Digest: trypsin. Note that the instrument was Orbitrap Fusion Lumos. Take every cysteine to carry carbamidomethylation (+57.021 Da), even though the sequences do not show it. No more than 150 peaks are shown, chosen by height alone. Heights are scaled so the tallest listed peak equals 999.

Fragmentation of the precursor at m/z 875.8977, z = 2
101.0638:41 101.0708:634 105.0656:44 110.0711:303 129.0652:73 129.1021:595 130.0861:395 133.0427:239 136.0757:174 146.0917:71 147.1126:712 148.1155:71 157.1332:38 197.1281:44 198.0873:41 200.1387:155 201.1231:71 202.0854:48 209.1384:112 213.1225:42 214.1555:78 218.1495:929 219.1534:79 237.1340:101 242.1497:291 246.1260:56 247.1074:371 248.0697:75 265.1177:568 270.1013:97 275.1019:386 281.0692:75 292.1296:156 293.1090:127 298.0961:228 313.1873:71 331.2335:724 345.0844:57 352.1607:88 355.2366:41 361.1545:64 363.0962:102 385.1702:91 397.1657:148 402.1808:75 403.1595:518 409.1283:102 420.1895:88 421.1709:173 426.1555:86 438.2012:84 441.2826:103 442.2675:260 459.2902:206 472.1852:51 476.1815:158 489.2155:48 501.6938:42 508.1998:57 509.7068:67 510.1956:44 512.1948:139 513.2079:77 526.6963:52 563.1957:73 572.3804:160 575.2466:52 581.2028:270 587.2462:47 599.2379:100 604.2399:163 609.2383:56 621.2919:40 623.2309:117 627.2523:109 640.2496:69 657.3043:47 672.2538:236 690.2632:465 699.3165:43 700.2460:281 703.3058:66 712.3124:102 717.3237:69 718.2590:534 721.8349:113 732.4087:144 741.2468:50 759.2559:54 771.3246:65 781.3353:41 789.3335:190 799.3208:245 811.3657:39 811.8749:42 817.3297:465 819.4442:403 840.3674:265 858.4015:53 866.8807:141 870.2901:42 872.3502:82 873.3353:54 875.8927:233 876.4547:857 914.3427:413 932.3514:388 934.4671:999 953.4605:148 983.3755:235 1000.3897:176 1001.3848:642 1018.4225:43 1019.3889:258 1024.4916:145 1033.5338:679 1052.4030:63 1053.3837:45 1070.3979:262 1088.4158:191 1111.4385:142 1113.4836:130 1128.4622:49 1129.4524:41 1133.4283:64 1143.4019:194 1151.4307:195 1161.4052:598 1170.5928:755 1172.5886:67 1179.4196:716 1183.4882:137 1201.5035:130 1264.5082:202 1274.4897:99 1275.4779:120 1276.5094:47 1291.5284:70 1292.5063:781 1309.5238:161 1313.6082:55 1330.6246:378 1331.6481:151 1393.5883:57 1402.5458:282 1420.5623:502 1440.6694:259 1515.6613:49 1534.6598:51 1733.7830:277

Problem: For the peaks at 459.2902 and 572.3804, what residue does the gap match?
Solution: Peak-to-peak difference 113.0902; matches leucine or isoleucine (L/I), residue mass 113.0841.

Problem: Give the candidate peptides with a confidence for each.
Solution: EYQCHVDSCLQLAK
How sure: near certain, 99%

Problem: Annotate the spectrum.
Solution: y1 = 147.1126; y2 = 218.1495; y3 = 331.2335; y4 = 459.2902; y5 = 572.3804; y6 = 732.4087; y7 = 819.4442; y8 = 934.4671; y9 = 1033.5338; y10 = 1170.5928; y11 = 1330.6246; b3 = 421.1709; b4 = 581.2028; b5 = 718.2590; b6 = 817.3297; b7 = 932.3514; b8 = 1019.3889; b8++ = 510.1956; b9 = 1179.4196; b10 = 1292.5063; b11 = 1420.5623; y1-H2O = 129.1021; y1-NH3 = 130.0861; y2-H2O = 200.1387; y2-NH3 = 201.1231; y4-H2O = 441.2826; y4-NH3 = 442.2675; y11-NH3 = 1313.6082; y11-NH3++ = 657.3043; y12-H2O = 1440.6694; b2-H2O = 275.1019; b3-H2O = 403.1595; b4-H2O = 563.1957; b5-H2O = 700.2460; b6-H2O = 799.3208; b7-H2O = 914.3427; b8-H2O = 1001.3848; b9-H2O = 1161.4052; b10-H2O = 1274.4897; b10-NH3 = 1275.4779; b11-H2O = 1402.5458; a2 = 265.1177; a5 = 690.2632; a6 = 789.3335; a9 = 1151.4307; a10 = 1264.5082; parent++ = 875.8927; HV-CO internal = 209.1384; LQ-CO internal = 214.1555; HV internal = 237.1340; LQ internal = 242.1497; SC internal = 248.0697; CH-CO internal = 270.1013; YQ internal = 292.1296; CH internal = 298.0961; QLA internal = 313.1873; DSC-H2O internal = 345.0844; HVD internal = 352.1607; LQL internal = 355.2366; SCL internal = 361.1545; DSC internal = 363.0962; CHV internal = 397.1657; CLQ internal = 402.1808; QCH internal = 426.1555; DSCL internal = 476.1815; SCLQ internal = 489.2155; CHVD internal = 512.1948; Q immonium = 101.0708; H immonium = 110.0711; C(cam) immonium = 133.0427; Y immonium = 136.0757; y1 M+1 = 148.1155; y2 M+1 = 219.1534

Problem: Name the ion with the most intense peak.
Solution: At m/z 934.4671 the ion is y8, which denotes the last 8 residues (DSCLQLAK), charge 1+.